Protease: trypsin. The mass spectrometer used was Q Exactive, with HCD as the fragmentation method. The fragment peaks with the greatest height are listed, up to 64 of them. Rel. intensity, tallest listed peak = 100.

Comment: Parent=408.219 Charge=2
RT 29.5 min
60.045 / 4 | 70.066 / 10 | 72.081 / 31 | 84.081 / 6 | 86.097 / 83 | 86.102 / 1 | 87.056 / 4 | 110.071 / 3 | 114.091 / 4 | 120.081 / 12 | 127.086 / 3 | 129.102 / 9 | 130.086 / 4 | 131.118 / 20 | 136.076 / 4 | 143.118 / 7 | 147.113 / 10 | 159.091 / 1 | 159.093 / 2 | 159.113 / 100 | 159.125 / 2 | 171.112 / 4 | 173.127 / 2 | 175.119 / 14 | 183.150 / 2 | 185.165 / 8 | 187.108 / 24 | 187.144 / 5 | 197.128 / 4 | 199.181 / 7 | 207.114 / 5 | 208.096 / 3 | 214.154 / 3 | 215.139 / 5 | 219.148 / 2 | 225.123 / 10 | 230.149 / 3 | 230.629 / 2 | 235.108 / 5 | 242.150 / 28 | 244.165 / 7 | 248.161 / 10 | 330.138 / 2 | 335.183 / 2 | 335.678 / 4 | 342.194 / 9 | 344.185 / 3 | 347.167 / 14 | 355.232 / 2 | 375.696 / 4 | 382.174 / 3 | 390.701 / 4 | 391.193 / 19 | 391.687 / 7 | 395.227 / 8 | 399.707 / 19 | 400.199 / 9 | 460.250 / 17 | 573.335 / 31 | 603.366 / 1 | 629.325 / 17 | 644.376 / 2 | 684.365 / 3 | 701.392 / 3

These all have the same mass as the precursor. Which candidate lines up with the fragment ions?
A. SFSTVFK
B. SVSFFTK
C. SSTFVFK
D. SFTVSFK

Candidate B. Matched b and y fragment ions: 2 for A, 5 for B, 1 for C and 2 for D.

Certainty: highly likely
Fragment matches: 60.045 -> a(1), 72.081 -> imm(V), 84.081 -> imm(K-NH3), 120.081 -> imm(F), 129.102 -> y(1)-H2O, 130.086 -> y(1)-NH3, 147.113 -> y(1), 159.113 -> a(2), 187.108 -> b(2), 230.149 -> y(2)-H2O, 248.161 -> y(2), 382.174 -> int(SFF), 395.227 -> y(3), 399.707 -> precursor-NH3++, 629.325 -> y(5)